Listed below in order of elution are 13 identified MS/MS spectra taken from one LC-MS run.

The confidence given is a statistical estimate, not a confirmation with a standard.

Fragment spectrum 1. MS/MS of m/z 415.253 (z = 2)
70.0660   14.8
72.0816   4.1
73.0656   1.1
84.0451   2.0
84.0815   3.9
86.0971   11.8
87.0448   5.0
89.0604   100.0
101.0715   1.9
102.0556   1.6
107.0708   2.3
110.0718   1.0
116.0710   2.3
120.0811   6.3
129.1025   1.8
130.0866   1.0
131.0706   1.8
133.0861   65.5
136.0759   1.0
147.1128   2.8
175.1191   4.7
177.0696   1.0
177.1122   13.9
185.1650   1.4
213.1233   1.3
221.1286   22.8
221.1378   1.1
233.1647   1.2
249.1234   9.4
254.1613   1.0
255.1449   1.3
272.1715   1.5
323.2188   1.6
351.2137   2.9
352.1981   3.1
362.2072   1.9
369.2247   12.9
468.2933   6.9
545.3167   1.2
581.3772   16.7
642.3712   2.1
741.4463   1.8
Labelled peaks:
- y1 +R, 175.1191
- y2 +P, 272.1715
- y3 +P, 369.2247
- y4 +V, 468.2933
- y5 +L, 581.3772
- b2 +TF, 249.1234
- b3 +L, 362.2072
- y2-H2O, 254.1613
- y2-NH3, 255.1449
- y3-H2O, 351.2137
- y3-NH3, 352.1981
- a2, 221.1286
- imm P, 70.0660
- imm V, 72.0816
- imm L/I, 86.0971
- imm F, 120.0811
Best hit: TFLVPPR
ID confidence: high, 90%

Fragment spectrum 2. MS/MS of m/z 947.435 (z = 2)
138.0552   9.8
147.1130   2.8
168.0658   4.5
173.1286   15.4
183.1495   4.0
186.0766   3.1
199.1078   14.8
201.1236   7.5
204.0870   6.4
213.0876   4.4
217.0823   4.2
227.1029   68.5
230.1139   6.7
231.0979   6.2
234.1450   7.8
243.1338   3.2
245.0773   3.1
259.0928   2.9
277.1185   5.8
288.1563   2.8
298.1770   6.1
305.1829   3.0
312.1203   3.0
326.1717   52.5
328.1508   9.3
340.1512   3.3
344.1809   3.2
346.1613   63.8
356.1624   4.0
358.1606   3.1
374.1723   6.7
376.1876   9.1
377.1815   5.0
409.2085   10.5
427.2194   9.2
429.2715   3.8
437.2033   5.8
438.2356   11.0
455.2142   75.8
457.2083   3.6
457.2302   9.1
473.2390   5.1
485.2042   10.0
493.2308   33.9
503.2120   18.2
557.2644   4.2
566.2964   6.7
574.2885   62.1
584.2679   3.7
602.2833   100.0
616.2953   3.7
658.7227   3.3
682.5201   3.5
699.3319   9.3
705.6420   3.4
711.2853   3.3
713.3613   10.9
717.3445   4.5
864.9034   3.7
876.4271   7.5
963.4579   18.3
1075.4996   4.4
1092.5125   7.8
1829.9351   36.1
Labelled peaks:
- y1 +K, 147.1130
- y2 +S, 234.1450
- y4 +GF, 438.2356
- y5 +Q, 566.2964
- y6 +F, 713.3613
- y7 +Y, 876.4271
- y8 +S, 963.4579
- b2 +SL, 201.1236
- b3 +S, 288.1563
- a2, 173.1286
Best hit: SLSGSENQQSYFQGFSK
ID confidence: high, 90%

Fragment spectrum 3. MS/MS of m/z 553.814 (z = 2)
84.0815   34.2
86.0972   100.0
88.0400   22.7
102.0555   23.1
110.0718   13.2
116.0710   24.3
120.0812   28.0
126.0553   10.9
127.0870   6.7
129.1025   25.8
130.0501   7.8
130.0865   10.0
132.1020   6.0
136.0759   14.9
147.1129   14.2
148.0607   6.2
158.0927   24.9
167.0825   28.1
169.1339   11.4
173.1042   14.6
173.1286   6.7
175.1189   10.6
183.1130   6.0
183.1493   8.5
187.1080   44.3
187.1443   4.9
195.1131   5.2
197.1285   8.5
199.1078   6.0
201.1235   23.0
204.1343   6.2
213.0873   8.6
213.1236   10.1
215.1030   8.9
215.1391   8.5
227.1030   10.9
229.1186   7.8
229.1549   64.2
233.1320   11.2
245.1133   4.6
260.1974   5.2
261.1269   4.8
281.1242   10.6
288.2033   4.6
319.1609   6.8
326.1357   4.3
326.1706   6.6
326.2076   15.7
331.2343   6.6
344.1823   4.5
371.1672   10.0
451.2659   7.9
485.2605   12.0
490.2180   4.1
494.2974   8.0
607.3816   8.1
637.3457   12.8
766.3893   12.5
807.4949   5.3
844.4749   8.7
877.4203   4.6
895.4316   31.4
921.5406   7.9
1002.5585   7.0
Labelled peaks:
- y1 +K, 147.1129
- y2 +L, 260.1974
- y3 +A, 331.2343
- y4 +Y, 494.2974
- y5 +L, 607.3816
- y7 +SI, 807.4949
- y8 +N, 921.5406
- y1-H2O, 129.1025
- y1-NH3, 130.0865
- a2, 158.0927
- imm K-NH3, 84.0815
- imm L/I, 86.0972
- imm Y, 136.0759
Best hit: NANSILYALK
ID confidence: high, 95%

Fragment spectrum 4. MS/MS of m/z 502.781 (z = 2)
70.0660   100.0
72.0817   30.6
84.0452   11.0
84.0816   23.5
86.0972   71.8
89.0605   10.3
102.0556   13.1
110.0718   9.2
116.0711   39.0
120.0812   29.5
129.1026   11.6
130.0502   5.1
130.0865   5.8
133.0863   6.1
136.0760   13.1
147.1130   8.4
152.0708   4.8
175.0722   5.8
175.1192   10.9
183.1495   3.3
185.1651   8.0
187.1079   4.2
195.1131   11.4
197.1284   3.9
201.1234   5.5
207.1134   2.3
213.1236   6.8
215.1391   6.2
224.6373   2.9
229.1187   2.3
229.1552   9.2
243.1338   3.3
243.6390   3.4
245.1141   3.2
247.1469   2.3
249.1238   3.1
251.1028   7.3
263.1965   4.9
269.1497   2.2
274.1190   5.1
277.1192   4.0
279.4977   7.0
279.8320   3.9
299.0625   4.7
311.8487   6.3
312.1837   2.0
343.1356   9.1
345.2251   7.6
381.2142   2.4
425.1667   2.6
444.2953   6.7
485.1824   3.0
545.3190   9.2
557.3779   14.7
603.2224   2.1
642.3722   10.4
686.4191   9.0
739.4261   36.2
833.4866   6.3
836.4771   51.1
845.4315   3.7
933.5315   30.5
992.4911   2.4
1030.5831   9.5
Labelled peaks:
- y1 +R, 175.1192
- y3 +GL, 345.2251
- y4 +V, 444.2953
- y5 +L, 557.3779
- y6 +E, 686.4191
- y7 +F, 833.4866
- imm V, 72.0817
- imm E-H2O, 84.0452
- imm L/I, 86.0972
- imm E, 102.0556
- imm F, 120.0812
Best hit: GNFELVGLR
ID confidence: high, 85%
Not ruled out: another sequence or form [very low, 15%]

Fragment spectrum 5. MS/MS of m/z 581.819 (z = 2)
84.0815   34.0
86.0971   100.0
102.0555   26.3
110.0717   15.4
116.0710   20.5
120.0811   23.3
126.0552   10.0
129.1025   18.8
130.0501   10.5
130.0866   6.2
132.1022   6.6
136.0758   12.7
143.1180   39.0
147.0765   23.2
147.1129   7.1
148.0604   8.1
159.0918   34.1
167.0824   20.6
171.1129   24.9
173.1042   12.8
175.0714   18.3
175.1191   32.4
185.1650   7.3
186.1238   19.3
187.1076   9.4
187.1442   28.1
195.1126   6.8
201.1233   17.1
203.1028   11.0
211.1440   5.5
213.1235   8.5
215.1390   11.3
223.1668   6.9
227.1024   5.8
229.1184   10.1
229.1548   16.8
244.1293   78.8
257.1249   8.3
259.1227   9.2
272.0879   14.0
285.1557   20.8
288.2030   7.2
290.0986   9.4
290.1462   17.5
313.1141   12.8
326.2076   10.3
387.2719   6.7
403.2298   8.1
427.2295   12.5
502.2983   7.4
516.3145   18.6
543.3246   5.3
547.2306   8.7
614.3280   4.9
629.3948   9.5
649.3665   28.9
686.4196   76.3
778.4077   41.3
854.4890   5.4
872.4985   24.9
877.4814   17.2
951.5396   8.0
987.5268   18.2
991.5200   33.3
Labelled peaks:
- y1 +R, 175.1191
- y2 +D, 290.1462
- y3 +L, 403.2298
- y4 +V, 502.2983
- y5 +F, 649.3665
- y6 +E, 778.4077
- y7 +V, 877.4814
- y8 +N, 991.5200
- b2 +AV, 171.1129
- b3 +N, 285.1557
- a2, 143.1180
- imm L/I, 86.0971
- imm E, 102.0555
- imm F, 120.0811
Best hit: AVNVEFVLDR with an M+1 precursor
ID confidence: very high, 99%

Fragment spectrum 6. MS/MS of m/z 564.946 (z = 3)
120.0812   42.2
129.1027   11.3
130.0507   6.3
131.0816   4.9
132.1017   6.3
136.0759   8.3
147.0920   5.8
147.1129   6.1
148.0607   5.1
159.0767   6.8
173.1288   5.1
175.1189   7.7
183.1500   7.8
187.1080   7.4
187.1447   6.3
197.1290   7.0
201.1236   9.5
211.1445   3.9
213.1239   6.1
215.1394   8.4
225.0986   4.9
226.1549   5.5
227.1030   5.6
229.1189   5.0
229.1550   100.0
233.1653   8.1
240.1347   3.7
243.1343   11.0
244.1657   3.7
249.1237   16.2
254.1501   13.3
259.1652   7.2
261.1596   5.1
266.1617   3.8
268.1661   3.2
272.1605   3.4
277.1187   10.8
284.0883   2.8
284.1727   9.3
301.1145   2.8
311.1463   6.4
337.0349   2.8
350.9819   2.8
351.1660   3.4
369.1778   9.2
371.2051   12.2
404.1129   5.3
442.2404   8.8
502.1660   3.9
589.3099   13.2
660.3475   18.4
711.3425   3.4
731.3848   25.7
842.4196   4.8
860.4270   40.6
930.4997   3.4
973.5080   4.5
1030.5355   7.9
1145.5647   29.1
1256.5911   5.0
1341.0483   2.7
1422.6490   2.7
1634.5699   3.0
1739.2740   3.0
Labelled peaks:
- y1 +K, 147.1129
- y2 +H, 284.1727
- y3 +S, 371.2051
- y4 +A, 442.2404
- y5 +F, 589.3099
- y6 +A, 660.3475
- y7 +A, 731.3848
- y8 +E, 860.4270
- y9 +I, 973.5080
- y10 +G, 1030.5355
- y11 +N[+0.9840], 1145.5647
- y13²⁺ +FE, 711.3425
- b2 +GT, 159.0767
- b3 +I, 272.1605
- y1-H2O, 129.1027
- y2-H2O, 266.1617
- y8-H2O, 842.4196
- y12-H2O, 1256.5911
- b3-H2O, 254.1501
- a2, 131.0816
- a3, 244.1657
- internal-TI-CO, 187.1447
- internal-TI-H2O, 197.1290
- internal-TI, 215.1394
- internal-SH, 225.0986
- internal-IF-CO, 233.1653
- internal-IE, 243.1343
- internal-FE-CO, 249.1237
- internal-IF, 261.1596
- internal-FE, 277.1187
- imm F, 120.0812
Best hit: GTIFEN[+0.9840]GIEAAFASHK
ID confidence: high, 90%

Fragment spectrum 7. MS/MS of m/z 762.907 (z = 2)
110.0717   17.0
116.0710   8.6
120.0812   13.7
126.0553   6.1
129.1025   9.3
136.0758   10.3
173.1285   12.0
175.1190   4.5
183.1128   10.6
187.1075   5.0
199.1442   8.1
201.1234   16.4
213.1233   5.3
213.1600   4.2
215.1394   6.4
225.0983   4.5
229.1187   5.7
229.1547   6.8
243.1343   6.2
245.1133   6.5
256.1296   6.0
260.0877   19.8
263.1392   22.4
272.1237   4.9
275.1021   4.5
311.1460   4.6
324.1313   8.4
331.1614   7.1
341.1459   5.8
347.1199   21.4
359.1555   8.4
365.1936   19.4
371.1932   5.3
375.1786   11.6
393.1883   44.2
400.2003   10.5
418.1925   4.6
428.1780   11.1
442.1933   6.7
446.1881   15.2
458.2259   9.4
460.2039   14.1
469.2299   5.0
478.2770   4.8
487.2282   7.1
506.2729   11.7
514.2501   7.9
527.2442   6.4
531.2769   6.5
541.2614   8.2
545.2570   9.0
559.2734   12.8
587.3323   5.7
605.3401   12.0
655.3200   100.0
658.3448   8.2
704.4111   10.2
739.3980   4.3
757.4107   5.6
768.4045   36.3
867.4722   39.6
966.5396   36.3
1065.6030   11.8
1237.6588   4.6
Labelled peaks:
- y2 +PF, 263.1392
- y3 +H, 400.2003
- y4 +S, 487.2282
- y6 +PA, 655.3200
- y7 +I, 768.4045
- y8 +V, 867.4722
- y9 +V, 966.5396
- y10 +V, 1065.6030
- y12 +GD, 1237.6588
- b2 +LS, 201.1234
- b5 +SGD, 460.2039
- b6 +V, 559.2734
- b7 +V, 658.3448
- b8 +V, 757.4107
- b2-H2O, 183.1128
- b5-H2O, 442.1933
- b6-H2O, 541.2614
- b8-H2O, 739.3980
- a2, 173.1285
- a6, 531.2769
- internal-VV, 199.1442
- internal-VI, 213.1600
- internal-SH, 225.0983
- internal-PAS, 256.1296
- internal-SGD, 260.0877
- internal-GDV, 272.1237
- internal-SSGD, 347.1199
- internal-SGDV, 359.1555
- internal-GDVV, 371.1932
- internal-PASH, 393.1883
- imm H, 110.0717
- imm F, 120.0812
Best hit: LSSGDVVVIPASHPF
ID confidence: very high, 99%

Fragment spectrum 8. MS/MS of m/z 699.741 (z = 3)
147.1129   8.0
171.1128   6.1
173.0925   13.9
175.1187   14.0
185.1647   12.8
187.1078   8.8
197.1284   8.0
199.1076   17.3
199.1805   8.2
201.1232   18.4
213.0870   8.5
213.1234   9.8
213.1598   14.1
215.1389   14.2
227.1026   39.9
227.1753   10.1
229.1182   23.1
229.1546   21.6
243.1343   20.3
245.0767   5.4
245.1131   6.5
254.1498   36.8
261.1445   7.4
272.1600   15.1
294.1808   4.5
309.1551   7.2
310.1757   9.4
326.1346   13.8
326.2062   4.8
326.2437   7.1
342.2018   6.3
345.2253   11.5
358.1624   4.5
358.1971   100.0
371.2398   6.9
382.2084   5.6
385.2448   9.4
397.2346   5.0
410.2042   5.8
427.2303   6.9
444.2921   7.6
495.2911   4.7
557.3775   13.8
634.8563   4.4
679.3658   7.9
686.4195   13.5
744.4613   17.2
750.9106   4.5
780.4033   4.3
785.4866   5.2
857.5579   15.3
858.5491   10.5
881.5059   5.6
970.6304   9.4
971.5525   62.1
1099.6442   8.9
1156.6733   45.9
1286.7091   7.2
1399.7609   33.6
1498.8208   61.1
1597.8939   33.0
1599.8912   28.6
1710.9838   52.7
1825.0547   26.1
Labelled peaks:
- y1 +R, 175.1187
- y3 +GL, 345.2253
- y4 +V, 444.2921
- y5 +L, 557.3775
- y6 +E, 686.4195
- y7 +V, 785.4866
- y9 +GE, 971.5525
- y10 +K, 1099.6442
- y11 +G, 1156.6733
- y13 +NE, 1399.7609
- y14 +V, 1498.8208
- y15 +V, 1597.8939
- y16 +L, 1710.9838
- b2 +AT, 173.0925
- b3 +V, 272.1600
- b4 +I, 385.2448
- b3-H2O, 254.1498
- internal-GL, 171.1128
- internal-VI-CO, 185.1647
- internal-IL-CO, 199.1805
- internal-TV, 201.1232
- internal-VI, 213.1598
- internal-EL-CO, 215.1389
- internal-IL, 227.1753
- internal-EV, 229.1182
- internal-EL, 243.1343
- internal-VIL, 326.2437
- internal-VEL, 342.2018
- internal-EVE, 358.1624
Best hit: ATVILVVNEGKGEVELVGLR with an M+2 precursor
ID confidence: very high, 99%

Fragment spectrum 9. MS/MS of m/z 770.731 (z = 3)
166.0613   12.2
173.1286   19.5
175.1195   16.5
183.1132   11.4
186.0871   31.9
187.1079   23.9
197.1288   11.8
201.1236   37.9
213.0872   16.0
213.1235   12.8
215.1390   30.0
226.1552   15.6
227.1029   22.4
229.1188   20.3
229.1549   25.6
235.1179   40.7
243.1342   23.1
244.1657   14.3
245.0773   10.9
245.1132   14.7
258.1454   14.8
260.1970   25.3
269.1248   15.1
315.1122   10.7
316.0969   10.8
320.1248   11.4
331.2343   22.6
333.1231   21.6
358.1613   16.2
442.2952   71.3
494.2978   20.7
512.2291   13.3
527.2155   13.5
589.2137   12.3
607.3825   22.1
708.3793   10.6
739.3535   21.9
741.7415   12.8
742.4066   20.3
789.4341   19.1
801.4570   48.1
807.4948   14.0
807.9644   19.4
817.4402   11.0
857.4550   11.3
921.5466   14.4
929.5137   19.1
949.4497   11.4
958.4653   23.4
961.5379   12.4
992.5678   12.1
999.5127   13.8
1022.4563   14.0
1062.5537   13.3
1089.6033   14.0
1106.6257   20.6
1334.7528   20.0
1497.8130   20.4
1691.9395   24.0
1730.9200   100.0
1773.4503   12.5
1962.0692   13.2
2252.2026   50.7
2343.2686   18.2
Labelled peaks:
- y2 +LK, 260.1970
- y3 +A, 331.2343
- y4 +Y, 494.2978
- y5 +L, 607.3825
- y7 +SI, 807.4948
- y8 +N, 921.5466
- y9 +A, 992.5678
- y10 +N, 1106.6257
- y14²⁺, 817.4402
- y15 +P, 1730.9200
- y18²⁺ +M[+15.9949]FV, 1062.5537
- b2 +NA, 186.0871
- b3 +M[+15.9949], 333.1231
- y10-NH3, 1089.6033
- y15-NH3²⁺, 857.4550
- b3-CH4SO, 269.1248
- b3-H2O, 315.1122
- b3-NH3, 316.0969
- internal-PHYN, 512.2291
- internal-PHYNLN, 739.3535
Best hit: NAM[+15.9949]FVPHYNLNANSILYALK with an M+1 precursor
ID confidence: very high, 99%

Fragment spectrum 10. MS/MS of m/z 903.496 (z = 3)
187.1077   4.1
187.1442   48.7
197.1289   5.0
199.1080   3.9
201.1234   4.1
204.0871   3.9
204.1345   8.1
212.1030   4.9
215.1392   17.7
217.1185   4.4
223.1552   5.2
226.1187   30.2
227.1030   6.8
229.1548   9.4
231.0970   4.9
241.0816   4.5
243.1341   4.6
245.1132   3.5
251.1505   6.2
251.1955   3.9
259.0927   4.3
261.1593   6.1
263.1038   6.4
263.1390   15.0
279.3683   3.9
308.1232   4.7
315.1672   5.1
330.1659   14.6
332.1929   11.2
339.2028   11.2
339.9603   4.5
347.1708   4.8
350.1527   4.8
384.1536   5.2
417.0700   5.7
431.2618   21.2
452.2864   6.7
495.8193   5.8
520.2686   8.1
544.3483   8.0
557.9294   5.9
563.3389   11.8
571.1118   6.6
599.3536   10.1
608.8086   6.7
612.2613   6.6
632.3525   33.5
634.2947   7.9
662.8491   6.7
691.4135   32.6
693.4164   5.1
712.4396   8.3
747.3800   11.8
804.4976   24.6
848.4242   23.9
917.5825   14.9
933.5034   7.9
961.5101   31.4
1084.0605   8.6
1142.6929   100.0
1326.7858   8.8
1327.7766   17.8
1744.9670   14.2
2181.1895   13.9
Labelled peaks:
- y2 +GK, 204.1345
- y3 +Q, 332.1929
- y4 +V, 431.2618
- y5 +I, 544.3483
- y6 +F, 691.4135
- y7 +I, 804.4976
- y8 +L, 917.5825
- y10 +PQ, 1142.6929
- y12 +PS, 1326.7858
- y16, 1744.9670
- b2 +TI, 215.1392
- b3 +D, 330.1659
- b8, 848.4242
- b9 +I, 961.5101
- y2-NH3, 187.1077
- y3-NH3, 315.1672
- y10-NH3²⁺, 563.3389
- b2-H2O, 197.1289
- a2, 187.1442
- internal-PN, 212.1030
- internal-LH-CO, 223.1552
- internal-PQ, 226.1187
- internal-LH, 251.1505
- internal-IF, 261.1593
- internal-PQL, 339.2028
- internal-DPNG, 384.1536
- internal-PQLI, 452.2864
- internal-PQLIF, 599.3536
- internal-PNGLHI, 632.3525
- internal-PQLIFI, 712.4396
Best hit: TIDPNGLHIPSFSPSPQLIFIVQGK with an M+3 precursor
ID confidence: very high, 99%

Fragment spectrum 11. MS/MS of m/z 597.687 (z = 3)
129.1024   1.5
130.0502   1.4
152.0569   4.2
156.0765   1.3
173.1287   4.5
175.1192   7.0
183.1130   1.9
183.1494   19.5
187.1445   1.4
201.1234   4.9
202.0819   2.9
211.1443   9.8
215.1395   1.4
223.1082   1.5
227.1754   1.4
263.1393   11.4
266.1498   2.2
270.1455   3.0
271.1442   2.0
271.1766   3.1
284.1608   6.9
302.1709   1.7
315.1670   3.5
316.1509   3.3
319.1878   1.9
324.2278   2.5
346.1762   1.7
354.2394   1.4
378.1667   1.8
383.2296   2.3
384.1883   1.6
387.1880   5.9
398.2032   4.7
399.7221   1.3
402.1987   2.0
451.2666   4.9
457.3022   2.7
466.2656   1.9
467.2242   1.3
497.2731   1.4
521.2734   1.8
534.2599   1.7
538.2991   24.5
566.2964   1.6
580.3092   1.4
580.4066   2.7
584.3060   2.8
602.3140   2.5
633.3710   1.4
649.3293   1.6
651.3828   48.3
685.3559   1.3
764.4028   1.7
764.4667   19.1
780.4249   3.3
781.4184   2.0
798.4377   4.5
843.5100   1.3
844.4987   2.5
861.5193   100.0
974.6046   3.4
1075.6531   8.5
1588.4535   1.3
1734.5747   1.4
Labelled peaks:
- y1 +R, 175.1192
- y3 +YL, 451.2666
- y4 +S, 538.2991
- y5 +L, 651.3828
- y6 +I, 764.4667
- y7 +P, 861.5193
- y8 +L, 974.6046
- y9 +T, 1075.6531
- b2 +IS, 201.1234
- b3 +T, 302.1709
- b6 +VNS, 602.3140
- y2-NH3, 271.1766
- y4-NH3, 521.2734
- y5-H2O, 633.3710
- y7-H2O, 843.5100
- y7-NH3, 844.4987
- b2-H2O, 183.1130
- b3-H2O, 284.1608
- b4-H2O, 383.2296
- b5-H2O, 497.2731
- b6-H2O, 584.3060
- b8-H2O, 798.4377
- a2, 173.1287
- internal-LP-CO, 183.1494
- internal-LT-CO, 187.1445
- internal-NS, 202.0819
- internal-LP, 211.1443
- internal-LT, 215.1395
- internal-IL, 227.1754
- internal-TVN, 315.1670
- internal-LPI, 324.2278
- internal-STVN, 402.1987
Best hit: ISTVNSLTLPILSYLR with an M+1 precursor
ID confidence: very high, 99%

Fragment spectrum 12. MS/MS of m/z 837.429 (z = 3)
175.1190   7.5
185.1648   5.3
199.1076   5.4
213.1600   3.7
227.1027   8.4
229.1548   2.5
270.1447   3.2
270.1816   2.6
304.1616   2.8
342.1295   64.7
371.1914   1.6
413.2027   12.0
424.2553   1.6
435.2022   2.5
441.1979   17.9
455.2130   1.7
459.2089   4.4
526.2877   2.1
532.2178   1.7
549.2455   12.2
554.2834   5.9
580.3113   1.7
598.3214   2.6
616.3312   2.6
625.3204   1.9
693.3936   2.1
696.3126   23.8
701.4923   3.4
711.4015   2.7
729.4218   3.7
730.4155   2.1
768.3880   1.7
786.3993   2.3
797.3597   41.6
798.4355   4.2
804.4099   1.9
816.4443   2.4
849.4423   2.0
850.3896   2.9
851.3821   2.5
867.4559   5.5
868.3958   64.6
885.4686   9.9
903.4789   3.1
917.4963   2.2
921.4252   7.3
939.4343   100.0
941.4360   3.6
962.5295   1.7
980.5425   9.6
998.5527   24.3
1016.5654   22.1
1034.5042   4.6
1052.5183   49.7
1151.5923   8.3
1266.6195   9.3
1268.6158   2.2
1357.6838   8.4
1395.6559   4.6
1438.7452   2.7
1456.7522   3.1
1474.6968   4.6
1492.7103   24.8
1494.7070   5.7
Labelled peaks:
- y1 +R, 175.1190
- y2 +E, 304.1616
- y3 +M, 435.2022
- y4 +N, 549.2455
- y5 +F, 696.3126
- y6 +T, 797.3597
- y7 +A, 868.3958
- y8 +A, 939.4343
- y9 +I, 1052.5183
- y10 +V, 1151.5923
- y11 +D, 1266.6195
- y12 +E, 1395.6559
- y13 +P, 1492.7103
- b2 +LV, 213.1600
- b3 +G, 270.1816
- b7, 616.3312
- b9 +LS, 816.4443
- b10 +S, 903.4789
- b11 +I, 1016.5654
- b14 +PED, 1357.6838
- b15 +V, 1456.7522
- y4-NH3, 532.2178
- y7-H2O, 850.3896
- y8-H2O, 921.4252
- y9-H2O, 1034.5042
- y13-H2O, 1474.6968
- b5-H2O, 424.2553
- b7-H2O, 598.3214
- b8-H2O, 711.4015
- b9-H2O, 798.4355
- b10-H2O, 885.4686
- b11-H2O, 998.5527
- b15-H2O, 1438.7452
- a2, 185.1648
- internal-PE-CO, 199.1076
- internal-PE, 227.1027
- internal-PED, 342.1295
- internal-PEDV, 441.1979
- internal-IPED, 455.2130
- internal-PEDVI, 554.2834
- internal-PEDVIA, 625.3204
Best hit: LVGATSSLSSIPEDVIAATFNMER with an M+2 precursor
ID confidence: very high, 99%

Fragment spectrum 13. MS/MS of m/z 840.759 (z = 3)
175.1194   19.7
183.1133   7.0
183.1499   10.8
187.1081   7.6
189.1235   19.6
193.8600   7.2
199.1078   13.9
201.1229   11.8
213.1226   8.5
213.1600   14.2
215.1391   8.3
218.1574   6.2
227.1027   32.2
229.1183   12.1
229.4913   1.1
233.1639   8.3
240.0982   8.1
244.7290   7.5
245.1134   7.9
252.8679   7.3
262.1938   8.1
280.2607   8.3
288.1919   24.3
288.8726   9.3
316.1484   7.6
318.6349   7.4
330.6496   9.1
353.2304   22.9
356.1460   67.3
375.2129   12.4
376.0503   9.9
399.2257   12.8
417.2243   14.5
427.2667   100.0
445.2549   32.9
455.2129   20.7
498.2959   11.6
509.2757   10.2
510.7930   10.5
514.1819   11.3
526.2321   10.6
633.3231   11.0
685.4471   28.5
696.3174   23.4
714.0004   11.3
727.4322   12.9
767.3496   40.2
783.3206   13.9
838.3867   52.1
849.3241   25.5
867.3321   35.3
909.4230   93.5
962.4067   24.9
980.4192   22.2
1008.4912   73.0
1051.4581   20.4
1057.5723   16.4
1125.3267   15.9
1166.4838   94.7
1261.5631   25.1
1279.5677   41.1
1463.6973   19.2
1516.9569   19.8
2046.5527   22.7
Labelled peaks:
- y1 +R, 175.1194
- y5, 696.3174
- y6 +A, 767.3496
- y7 +A, 838.3867
- y8 +A, 909.4230
- y8²⁺, 455.2129
- y9 +V, 1008.4912
- b11, 1057.5723
- internal-PEE, 356.1460
- internal-EVVA, 399.2257
Best hit: LLGASSLINGMPEEVVAAAFNMER with an M+1 precursor
ID confidence: high, 90%

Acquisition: The peptides come from proteins digested with trypsin. Note that the instrument was Q Exactive.